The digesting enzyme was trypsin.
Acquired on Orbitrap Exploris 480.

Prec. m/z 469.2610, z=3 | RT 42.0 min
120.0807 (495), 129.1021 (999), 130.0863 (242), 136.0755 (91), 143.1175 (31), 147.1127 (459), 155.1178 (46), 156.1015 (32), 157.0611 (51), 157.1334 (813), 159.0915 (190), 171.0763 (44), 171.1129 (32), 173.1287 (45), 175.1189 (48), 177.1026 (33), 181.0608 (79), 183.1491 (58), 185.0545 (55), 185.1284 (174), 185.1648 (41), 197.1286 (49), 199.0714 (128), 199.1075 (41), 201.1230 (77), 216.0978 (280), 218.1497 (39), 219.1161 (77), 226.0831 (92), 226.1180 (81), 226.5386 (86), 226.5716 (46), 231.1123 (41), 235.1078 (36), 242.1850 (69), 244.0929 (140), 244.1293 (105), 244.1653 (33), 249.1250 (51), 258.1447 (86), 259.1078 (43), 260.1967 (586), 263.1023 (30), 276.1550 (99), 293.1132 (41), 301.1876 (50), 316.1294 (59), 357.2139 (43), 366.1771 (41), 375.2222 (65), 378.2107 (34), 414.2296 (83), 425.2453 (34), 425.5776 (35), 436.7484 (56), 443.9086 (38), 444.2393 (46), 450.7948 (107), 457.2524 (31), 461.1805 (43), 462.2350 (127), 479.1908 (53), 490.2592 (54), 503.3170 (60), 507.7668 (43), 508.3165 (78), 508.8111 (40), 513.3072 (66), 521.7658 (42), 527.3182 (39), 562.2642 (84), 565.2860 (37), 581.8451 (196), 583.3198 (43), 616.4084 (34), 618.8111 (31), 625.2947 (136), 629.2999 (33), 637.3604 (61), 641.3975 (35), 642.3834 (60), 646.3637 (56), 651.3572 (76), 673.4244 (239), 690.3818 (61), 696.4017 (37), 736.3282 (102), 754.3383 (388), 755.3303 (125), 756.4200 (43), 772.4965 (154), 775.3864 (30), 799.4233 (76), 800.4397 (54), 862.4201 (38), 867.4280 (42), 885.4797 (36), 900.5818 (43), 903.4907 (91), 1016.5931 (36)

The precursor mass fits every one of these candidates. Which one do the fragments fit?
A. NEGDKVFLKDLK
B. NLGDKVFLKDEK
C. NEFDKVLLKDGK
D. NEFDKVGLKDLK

D, namely NEFDKVGLKDLK. Looking at matched b and y ions, we get 8 for A, 3 for B, 9 for C and 13 for D.

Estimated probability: 99%
Marked peaks: {"y(1)": 147.1127, "y(2)": 260.1967, "y(3)": 375.2222, "y(4)": 503.3170, "y(5)": 616.4084, "y(6)": 673.4244, "y(7)": 772.4965, "y(8)": 900.5818, "y(8)^2+": 450.7948, "y(9)^2+": 508.3165, "y(10)^2+": 581.8451, "y(11)^2+": 646.3637, "b(2)": 244.0929, "y(1)-H2O": 129.1021, "y(1)-NH3": 130.0863, "y(2)-H2O": 242.1850, "y(3)-H2O": 357.2139, "y(11)-H2O^2+": 637.3604, "b(2)-H2O": 226.0831, "b(9)-NH3^2+": 507.7668, "b(10)-NH3^2+": 565.2860, "a(2)": 216.0978, "Imm-F": 120.0807}